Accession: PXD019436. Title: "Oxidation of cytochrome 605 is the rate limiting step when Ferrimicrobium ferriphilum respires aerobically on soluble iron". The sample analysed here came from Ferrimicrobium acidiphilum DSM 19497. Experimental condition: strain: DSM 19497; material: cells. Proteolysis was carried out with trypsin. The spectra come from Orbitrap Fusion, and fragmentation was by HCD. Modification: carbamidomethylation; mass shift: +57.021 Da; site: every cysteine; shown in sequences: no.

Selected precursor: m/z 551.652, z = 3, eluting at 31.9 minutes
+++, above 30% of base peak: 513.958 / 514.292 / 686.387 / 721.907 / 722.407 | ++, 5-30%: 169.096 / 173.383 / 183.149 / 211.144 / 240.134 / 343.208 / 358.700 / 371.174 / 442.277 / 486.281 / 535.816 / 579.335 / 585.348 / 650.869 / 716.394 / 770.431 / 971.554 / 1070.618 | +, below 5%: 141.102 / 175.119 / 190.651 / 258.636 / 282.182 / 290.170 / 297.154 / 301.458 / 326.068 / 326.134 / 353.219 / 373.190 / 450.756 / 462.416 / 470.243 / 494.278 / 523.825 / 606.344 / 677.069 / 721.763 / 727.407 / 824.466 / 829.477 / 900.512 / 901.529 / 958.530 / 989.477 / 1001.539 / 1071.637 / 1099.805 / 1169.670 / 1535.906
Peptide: LPAAMVVAALHHVPAR - 0.99
Formula: C75H125N23O17S | Calculated monoisotopic mass: 1651.9345 Da | Explained intensity: 90% | Bonds covered: 14 of 15 | Protein match: NADP oxidoreductase coenzyme F420-dependent (FEAC_02600, A0A0D8FX97) | Stretches of unproven order: P14-A15
Assigned peaks: y15+++ M+1 at 514.292, y15+++ at 513.958, y14++ M+1 at 722.407, y14++ at 721.907, y13++ at 686.387, y12++ at 650.869, y11++ at 585.348, y15++ at 770.431, y5+ at 579.335, y10++ at 535.816, y6+ at 716.394, y3+ at 343.208, b2+ at 211.144, y4+ at 442.277, y9++ at 486.281, int. PAA at 240.134, y9+ at 971.554, a2+ at 183.149, int. PA at 169.096, y10+ at 1070.618, y6++ at 358.700, int. PAAM at 371.174, b3+ at 282.182, y8+ at 900.512, int. PAAMV at 470.243, y7+ at 829.477, int. PA-CO at 141.102, b9+ at 824.466, b12++ at 606.344, y5++ at 290.170, y1+ at 175.119, int. AAMV at 373.190, y8++ at 450.756, b4+ at 353.219